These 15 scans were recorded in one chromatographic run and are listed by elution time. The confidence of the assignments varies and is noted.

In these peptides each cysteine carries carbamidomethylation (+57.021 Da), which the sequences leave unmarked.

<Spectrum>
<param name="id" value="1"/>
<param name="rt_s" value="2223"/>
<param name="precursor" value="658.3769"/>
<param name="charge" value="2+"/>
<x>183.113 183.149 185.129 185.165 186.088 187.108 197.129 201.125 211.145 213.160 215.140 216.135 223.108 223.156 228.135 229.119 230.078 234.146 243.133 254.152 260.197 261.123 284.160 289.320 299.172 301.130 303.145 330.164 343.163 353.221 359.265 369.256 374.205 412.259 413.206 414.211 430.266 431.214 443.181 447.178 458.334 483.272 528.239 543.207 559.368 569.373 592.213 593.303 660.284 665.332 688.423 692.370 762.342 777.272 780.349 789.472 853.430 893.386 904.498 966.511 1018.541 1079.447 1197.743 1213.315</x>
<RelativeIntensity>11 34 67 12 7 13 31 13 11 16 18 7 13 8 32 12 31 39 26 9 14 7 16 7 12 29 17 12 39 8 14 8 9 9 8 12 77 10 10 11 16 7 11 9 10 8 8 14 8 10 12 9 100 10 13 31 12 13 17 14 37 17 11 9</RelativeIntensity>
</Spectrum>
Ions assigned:
185.129 b2
260.197 y2
359.265 y3
412.259 b4
458.334 y4
688.423 y6
789.472 y7
904.498 y8
1018.541 y9
Sequences that fit:
1. IALNDTTEVVIK, 0.99
Modifications: none
Precursor mass error: -0.2 ppm
Cleavages seen: 8 of 11
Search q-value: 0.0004
Observed mass: 1314.739 Da

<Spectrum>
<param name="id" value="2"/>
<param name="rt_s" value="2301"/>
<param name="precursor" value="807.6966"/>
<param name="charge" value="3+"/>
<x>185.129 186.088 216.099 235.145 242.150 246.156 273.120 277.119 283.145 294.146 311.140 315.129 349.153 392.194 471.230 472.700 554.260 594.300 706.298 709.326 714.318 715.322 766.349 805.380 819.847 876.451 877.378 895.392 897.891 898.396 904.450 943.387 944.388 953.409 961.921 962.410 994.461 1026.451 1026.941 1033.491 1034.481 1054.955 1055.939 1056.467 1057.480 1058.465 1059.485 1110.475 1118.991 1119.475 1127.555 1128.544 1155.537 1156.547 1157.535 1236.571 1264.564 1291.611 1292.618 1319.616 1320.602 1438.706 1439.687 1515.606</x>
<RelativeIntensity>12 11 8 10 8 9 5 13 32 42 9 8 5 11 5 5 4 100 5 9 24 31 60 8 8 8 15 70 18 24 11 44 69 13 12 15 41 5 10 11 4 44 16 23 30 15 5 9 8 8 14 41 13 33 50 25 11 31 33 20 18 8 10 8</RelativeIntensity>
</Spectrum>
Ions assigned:
185.129 b2
186.088 int(QG)
242.150 int(LQ)
246.156 y2
315.129 int(QGE)
349.153 int(GQY)
392.194 y3-NH3
594.300 y5
709.326 y6
766.349 y7
819.847 y14^2+
877.378 y8-H2O
895.392 y8
897.891 y16^2+
898.396 y16^2+ iso1
953.409 y17-NH3^2+
961.921 y17^2+
994.461 y9
1026.451 y18^2+
1033.491 b10
1054.955 y19^2+
1110.475 y20-NH3^2+
1118.991 y20^2+
1157.535 y10
1236.571 a12
1264.564 b12
Sequences that fit:
1. ALQGEQGVVECAYVEGDGQYAR and a sodium ion in place of a proton (+21.982 Da), position not fixed by the fragments, 0.90
Observed mass: 2420.068 Da

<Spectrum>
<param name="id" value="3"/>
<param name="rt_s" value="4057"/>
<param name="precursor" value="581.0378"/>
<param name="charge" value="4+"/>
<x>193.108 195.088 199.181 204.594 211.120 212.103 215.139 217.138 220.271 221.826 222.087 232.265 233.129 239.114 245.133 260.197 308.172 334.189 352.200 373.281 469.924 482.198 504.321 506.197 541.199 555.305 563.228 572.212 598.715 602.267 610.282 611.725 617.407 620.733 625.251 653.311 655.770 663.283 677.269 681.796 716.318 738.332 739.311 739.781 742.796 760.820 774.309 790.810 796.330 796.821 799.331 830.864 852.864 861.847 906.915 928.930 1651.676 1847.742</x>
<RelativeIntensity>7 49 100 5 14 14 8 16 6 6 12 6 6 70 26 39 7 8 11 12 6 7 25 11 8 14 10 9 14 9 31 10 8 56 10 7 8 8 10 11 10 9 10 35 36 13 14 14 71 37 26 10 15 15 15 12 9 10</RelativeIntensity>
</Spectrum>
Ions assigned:
199.181 a2
260.197 y2
334.189 int(ITH-H2O)
352.200 int(ITH)
373.281 y3
504.321 y4
617.407 y5
738.332 b13^2+
852.864 b15^2+
928.930 y16^2+
Sequences that fit:
1. IITHPNFNGNTLDNDIMLIK plus a calcium ion in place of two protons (+37.947 Da), site not determined, 0.40
Observed mass: 2320.122 Da

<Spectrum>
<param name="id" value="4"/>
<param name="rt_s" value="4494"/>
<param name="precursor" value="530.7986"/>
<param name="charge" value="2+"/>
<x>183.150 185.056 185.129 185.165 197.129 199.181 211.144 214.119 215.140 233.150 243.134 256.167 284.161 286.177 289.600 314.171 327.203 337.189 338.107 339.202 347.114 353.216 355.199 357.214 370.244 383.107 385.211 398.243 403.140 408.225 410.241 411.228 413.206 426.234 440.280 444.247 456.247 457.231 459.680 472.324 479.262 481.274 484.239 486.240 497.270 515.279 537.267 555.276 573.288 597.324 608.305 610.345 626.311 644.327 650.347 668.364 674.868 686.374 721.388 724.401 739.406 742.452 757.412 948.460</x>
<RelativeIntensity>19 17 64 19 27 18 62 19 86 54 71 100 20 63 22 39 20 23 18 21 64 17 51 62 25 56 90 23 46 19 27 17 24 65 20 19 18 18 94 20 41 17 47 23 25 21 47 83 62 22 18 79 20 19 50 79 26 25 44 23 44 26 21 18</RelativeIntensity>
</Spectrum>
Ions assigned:
215.140 y2-H2O
233.150 y2
256.167 b3
286.177 y3-H2O
314.171 int(ALE)
357.214 y4-H2O
385.211 b4
555.276 b6-H2O
573.288 b6
668.364 b7-H2O
686.374 b7
739.406 b8-H2O
757.412 b8
Sequences that fit:
1. AALESTLAAIT, 0.99
Modifications: none
Precursor mass error: +1.4 ppm
Cleavages seen: 6 of 10
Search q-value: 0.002
Observed mass: 1059.583 Da

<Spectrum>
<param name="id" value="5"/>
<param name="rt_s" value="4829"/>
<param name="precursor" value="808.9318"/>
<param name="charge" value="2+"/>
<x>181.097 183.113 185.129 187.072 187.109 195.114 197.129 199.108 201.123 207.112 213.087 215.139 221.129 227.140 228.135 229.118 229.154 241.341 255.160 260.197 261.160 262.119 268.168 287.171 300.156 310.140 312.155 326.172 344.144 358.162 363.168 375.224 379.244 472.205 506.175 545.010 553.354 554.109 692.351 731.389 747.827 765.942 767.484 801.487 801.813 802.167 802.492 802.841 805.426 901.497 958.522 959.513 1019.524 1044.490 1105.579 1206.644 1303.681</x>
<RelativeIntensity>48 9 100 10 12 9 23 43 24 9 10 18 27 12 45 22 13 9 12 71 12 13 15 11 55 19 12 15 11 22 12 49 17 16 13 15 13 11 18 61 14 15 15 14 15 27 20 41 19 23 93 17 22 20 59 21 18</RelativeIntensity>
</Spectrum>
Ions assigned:
185.129 b2
228.135 int(GGI)
260.197 y2
262.119 int(FGG)
358.162 int(LED)
363.168 int(TFGG)
375.224 y3
472.205 int(NLED)
731.389 y6
901.497 y8
958.522 y9
1105.579 y10
1206.644 y11
1303.681 y12
Sequences that fit:
1. ALEPTFGGINLEDIK, 0.99
Modifications: none
Precursor mass error: +2.0 ppm
Cleavages seen: 9 of 14
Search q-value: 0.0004
Observed mass: 1615.849 Da

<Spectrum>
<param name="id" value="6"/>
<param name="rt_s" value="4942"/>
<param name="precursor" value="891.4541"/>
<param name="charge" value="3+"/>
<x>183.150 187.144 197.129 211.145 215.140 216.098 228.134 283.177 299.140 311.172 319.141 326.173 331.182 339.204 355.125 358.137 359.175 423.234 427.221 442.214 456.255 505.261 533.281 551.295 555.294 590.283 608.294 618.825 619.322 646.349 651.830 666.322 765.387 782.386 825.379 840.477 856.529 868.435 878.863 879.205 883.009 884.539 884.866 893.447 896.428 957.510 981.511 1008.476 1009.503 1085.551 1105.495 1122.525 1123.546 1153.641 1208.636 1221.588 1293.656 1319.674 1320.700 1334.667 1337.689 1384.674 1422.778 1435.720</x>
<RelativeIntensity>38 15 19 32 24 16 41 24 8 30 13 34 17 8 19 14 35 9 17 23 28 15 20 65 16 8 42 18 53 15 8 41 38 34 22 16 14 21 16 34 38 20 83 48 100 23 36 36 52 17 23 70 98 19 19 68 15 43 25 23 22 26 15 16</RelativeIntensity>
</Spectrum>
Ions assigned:
187.144 int(LT-CO)
197.129 int(LT-H2O)
215.140 int(LT)
228.134 int(NL)
358.137 int(NDQ)
423.234 y3
456.255 b4
505.261 b8^2+
533.281 y4-H2O
551.295 y4
618.825 b10^2+
619.322 b5
666.322 y5
765.387 y6
782.386 b6
868.435 a7
893.447 y7
896.428 b7
981.511 a8
1008.476 y8
1009.503 b8
1105.495 y9-NH3
1122.525 y9
1123.546 b9
1221.588 y10
1319.674 b11-H2O
1334.667 y11
1337.689 b11
1435.720 y12
Sequences that fit:
1. RIGEYYNLNLTIVNDQVDQTFR selected as M+1, 0.99
Modifications: none
Cleavages seen: 16 of 21
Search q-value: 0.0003
Observed mass: 2671.340 Da (M+1 peak)

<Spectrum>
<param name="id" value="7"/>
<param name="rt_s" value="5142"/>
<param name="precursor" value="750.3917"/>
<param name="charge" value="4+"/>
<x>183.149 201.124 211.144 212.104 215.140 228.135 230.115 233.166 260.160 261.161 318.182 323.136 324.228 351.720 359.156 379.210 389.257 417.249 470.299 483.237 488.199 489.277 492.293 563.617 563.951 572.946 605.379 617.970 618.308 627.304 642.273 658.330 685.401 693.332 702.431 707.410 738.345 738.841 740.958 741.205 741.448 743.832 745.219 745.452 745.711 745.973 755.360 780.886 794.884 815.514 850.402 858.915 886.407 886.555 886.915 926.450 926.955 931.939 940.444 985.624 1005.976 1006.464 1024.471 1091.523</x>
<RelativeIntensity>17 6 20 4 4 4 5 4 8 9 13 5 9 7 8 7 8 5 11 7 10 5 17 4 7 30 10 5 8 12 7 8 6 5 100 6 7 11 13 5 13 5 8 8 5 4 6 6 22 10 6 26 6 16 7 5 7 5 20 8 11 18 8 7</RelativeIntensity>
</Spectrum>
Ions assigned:
183.149 int(PL-CO)
211.144 int(PL)
212.104 int(NP)
228.135 int(LN)
233.166 int(LF-CO)
261.161 int(LF)
318.182 int(LFG)
324.228 int(IPL)
351.720 y6^2+
379.210 y3
492.293 y4
572.946 b15^3+
605.379 y5
627.304 b16^3+
658.330 b12^2+
685.401 y6-NH3
702.431 y6
738.345 b13^2+
738.841 b13^2+ iso1
794.884 b14^2+
815.514 y7
850.402 b15-NH3^2+
858.915 b15^2+
886.555 y8
931.939 b16-NH3^2+
940.444 b16^2+
985.624 y9
1005.976 b17^2+
Sequences that fit:
1. KGPLNNPADRDHCIQYMVAIPLLFGR selected as M+3, 0.90
Modifications: only the fixed ones
Cleavages seen: 12 of 25
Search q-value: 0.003
Observed mass: 2997.538 Da (M+3 peak)

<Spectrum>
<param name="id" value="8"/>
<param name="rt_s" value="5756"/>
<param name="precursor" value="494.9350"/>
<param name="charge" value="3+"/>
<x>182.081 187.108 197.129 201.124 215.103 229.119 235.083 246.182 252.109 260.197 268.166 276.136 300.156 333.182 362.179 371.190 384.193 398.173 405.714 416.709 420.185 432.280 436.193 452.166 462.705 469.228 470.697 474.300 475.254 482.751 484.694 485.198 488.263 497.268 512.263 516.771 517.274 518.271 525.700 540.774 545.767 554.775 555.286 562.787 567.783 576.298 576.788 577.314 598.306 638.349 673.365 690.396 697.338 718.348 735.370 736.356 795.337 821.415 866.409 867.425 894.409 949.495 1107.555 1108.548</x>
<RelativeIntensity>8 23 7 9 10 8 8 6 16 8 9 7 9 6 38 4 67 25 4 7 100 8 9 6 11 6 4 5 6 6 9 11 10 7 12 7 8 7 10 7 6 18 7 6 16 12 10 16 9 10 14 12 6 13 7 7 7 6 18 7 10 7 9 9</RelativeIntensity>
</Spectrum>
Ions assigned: nothing assigned
Sequences that fit: unassigned
Observed mass: 1481.783 Da

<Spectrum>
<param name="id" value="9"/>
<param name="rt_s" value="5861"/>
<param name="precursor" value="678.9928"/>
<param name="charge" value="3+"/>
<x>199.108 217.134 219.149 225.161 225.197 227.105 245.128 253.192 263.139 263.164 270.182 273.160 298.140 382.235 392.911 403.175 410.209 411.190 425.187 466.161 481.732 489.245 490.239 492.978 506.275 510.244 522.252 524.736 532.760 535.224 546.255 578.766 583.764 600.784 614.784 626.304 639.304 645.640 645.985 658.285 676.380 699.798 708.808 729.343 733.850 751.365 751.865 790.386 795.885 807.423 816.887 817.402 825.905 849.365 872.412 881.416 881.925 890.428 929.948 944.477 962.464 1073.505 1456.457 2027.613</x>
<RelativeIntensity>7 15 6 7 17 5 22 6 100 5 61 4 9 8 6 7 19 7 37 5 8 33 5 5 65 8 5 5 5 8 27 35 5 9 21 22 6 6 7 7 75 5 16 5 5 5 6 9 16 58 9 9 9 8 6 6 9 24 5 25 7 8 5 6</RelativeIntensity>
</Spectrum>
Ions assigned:
199.108 int(PE-CO)
227.105 int(PE)
245.128 y2-NH3
298.140 int(PEA)
489.245 y4-NH3
506.275 y4
614.784 b11^2+
626.304 y16^3+
676.380 y6
699.798 b13-H2O^2+
708.808 b13^2+
733.850 y12^2+
790.386 y13^2+
807.423 y7
816.887 y14-H2O^2+
817.402 y14-NH3^2+
825.905 y14^2+
849.365 b8
881.416 y15-H2O^2+
881.925 y15-NH3^2+
890.428 y15^2+
929.948 y16-H2O^2+
944.477 y8
962.464 b9
1073.505 y9
Sequences that fit:
1. TGPEAILELEHMGLPFSR plus a calcium ion in place of two protons (+37.947 Da), site not determined, 0.90
Observed mass: 2033.957 Da

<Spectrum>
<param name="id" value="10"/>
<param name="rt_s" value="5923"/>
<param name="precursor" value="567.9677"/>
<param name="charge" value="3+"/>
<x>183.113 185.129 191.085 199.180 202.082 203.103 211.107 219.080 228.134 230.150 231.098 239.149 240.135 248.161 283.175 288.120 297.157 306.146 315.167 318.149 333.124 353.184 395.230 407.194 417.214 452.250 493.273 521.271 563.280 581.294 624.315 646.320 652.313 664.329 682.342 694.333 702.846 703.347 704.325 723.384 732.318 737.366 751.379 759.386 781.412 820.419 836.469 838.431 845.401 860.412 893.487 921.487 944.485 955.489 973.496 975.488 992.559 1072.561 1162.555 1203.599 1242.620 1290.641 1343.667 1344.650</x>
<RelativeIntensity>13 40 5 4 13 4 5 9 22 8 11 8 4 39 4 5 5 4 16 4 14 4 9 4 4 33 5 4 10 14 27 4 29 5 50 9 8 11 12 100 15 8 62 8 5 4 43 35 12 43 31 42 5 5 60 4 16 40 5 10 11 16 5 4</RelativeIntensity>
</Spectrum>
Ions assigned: nothing assigned
Sequences that fit: unknown
Observed mass: 1700.881 Da

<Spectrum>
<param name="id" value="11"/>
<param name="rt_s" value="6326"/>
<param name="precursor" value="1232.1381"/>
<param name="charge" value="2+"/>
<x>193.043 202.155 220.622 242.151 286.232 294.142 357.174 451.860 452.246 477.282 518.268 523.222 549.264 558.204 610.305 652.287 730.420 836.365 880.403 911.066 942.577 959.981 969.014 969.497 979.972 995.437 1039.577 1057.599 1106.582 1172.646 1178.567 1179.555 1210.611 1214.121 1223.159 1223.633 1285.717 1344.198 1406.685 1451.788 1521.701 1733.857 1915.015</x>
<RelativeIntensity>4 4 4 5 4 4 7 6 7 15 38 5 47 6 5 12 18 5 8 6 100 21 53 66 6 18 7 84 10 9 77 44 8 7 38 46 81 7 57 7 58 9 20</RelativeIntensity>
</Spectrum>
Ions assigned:
242.151 int(LQ)
518.268 y5
549.264 b5
730.420 y7
942.577 y9
1057.599 y10
1178.567 b12
1223.633 p-NH3^2+
1285.717 y12
1406.685 b14
1521.701 b15
1733.857 b17
1915.015 y19
Sequences that fit:
1. VALQDAGLSVSDIDDVILVGGQTR with a sodium ion in place of a proton (+21.982 Da); the site is not settled, 0.40
Observed mass: 2462.262 Da

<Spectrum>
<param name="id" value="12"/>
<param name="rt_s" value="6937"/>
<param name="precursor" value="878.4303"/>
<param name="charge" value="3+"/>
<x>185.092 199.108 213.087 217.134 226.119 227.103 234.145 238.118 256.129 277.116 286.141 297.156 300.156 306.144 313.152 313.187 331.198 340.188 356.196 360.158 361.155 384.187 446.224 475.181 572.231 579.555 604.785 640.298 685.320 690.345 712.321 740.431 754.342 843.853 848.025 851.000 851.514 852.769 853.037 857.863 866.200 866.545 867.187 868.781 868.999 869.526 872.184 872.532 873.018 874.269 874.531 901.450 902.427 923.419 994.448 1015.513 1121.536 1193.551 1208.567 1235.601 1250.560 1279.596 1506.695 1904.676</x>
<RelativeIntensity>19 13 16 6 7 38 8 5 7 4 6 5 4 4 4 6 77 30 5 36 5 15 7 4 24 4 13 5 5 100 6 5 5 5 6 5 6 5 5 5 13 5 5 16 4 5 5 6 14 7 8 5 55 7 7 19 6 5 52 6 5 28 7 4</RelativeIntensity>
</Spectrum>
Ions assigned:
185.092 b2
199.108 int(PE-CO)
213.087 int(PD)
226.119 int(PAG)
227.103 int(PE)
234.145 y2
238.118 b3-H2O
256.129 b3
286.141 int(AVD)
297.156 int(PAGA)
313.152 b4
313.187 y3-H2O
331.198 y3
340.188 int(PEI)
356.196 a5
360.158 int(DPF)
384.187 b5
446.224 y4
475.181 int(DPFD)
572.231 int(PDPFD)
690.345 y6
902.427 y8
923.419 b9
1015.513 y9
1208.567 b12
1279.596 b13
Sequences that fit:
1. SPAGAIQFEAVDAPEIIPDPFDPSK with a sodium ion in place of a proton (+21.982 Da); the site is not settled, 0.90
Observed mass: 2632.269 Da

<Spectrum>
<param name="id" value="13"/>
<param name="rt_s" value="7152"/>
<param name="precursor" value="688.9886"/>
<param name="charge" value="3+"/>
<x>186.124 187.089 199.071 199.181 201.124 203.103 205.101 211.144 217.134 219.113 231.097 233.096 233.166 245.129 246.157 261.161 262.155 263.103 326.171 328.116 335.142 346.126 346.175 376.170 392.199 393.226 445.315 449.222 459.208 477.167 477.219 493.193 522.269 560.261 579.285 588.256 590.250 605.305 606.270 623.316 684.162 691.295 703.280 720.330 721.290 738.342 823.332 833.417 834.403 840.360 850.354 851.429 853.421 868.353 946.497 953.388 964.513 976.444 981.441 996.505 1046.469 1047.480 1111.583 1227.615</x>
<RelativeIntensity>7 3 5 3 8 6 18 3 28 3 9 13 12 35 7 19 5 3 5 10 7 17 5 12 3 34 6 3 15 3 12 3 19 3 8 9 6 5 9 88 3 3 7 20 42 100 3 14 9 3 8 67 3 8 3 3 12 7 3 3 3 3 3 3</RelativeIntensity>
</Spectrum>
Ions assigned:
203.103 int(TE-CO)
205.101 a2
217.134 int(PF-CO)
219.113 int(FA)
231.097 int(TE)
233.096 b2
233.166 int(FL-CO)
245.129 int(PF)
246.157 y2
261.161 int(FL)
263.103 int(DF)
328.116 int(TED-H2O)
346.126 int(TED)
346.175 int(TPF)
376.170 int(PFM)
393.226 y3
449.222 a4
459.208 b4-H2O
477.167 int(MTED)
477.219 b4
493.193 int(TEDF)
522.269 y4
590.250 b5-H2O
605.305 y5-H2O
623.316 y5
691.295 b6-H2O
720.330 y6-H2O
721.290 int(PFMTED)
738.342 y6
833.417 y7-H2O
834.403 y7-NH3
851.429 y7
946.497 y8-H2O
964.513 y8
1111.583 y9
Sequences that fit:
1. MTPFMTEDFLLDTEFAR selected as M+1, 0.99
Modifications: none
Cleavages seen: 10 of 16
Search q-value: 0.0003
Observed mass: 2063.944 Da (M+1 peak)

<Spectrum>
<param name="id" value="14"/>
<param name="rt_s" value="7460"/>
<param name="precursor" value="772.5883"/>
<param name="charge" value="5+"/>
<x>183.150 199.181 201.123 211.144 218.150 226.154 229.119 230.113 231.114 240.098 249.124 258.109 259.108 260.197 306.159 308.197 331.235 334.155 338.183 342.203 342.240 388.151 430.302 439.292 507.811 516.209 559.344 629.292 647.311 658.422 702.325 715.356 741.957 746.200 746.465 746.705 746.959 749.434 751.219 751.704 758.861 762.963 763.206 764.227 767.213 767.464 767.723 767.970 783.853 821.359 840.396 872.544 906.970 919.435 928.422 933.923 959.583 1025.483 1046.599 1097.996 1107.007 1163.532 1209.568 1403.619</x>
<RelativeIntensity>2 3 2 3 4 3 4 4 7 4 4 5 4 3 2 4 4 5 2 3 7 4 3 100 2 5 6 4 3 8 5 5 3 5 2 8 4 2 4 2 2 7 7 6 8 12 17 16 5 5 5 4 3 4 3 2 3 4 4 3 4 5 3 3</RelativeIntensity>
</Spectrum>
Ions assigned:
201.123 y2-NH3
218.150 y2
249.124 a2
259.108 b2-H2O
331.235 y3
342.203 int(LVE)
388.151 b3-H2O
430.302 y4
516.209 b4-H2O
559.344 y5
629.292 b5-H2O
647.311 b5
658.422 y6
872.544 y8
919.435 b15-H2O^2+
928.422 b15^2+
959.583 y9
1046.599 y10
1097.996 b18-H2O^2+
1107.007 b18^2+
1163.532 b19^2+
Sequences that fit:
1. EFEQIYPKPGWVEHDPMEIWATQSSTLVEVLAK selected as M+1, 0.85
Modifications: none
Cleavages seen: 12 of 32
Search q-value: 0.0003
Observed mass: 3857.905 Da (M+1 peak)

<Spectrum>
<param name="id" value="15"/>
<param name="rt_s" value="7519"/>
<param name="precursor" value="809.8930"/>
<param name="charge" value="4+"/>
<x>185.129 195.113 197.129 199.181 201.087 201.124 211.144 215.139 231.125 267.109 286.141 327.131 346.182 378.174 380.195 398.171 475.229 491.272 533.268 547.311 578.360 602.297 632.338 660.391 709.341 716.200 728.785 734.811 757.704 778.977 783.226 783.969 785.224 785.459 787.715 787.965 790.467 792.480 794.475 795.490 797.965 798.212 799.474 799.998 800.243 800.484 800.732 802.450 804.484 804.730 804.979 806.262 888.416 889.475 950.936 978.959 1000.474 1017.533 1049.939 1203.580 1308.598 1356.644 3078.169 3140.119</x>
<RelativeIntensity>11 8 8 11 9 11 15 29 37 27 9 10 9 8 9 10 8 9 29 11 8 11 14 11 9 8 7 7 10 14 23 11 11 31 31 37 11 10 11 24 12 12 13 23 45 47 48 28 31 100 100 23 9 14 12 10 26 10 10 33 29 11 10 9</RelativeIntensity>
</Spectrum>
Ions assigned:
378.174 b3-NH3
533.268 y5
632.338 y6
802.450 y8
889.475 y9
950.936 y17^2+
1000.474 y18^2+
1017.533 y10
1308.598 y24^2+
Sequences that fit:
1. KHEIISEAEAEVAEIQEQFQSGLVTAGER with a potassium ion in place of a proton (+37.956 Da); the site is not settled, 0.40
Observed mass: 3235.543 Da

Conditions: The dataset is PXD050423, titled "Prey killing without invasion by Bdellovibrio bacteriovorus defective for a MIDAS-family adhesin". Proteomics of empty E. coli prey bdelloplasts left after predation by a Bdellovibrio bacteriovorus mutant lacking the MIDAS adhesin gene bd0875. The aim was to show that predator proteins secreted during failed invasion remain in the dead prey. A single enriched sample was analysed. Urea denaturation, TCEP reduction, chloroacetamide alkylation, LysC and trypsin digestion, C18 stage-tip desalting; nanoLC (C18, 120 min gradient) on Q Exactive, DDA, HCD. Cleavage enzyme: trypsin. Mass spectrometer: Q Exactive. Fragmentation method: HCD.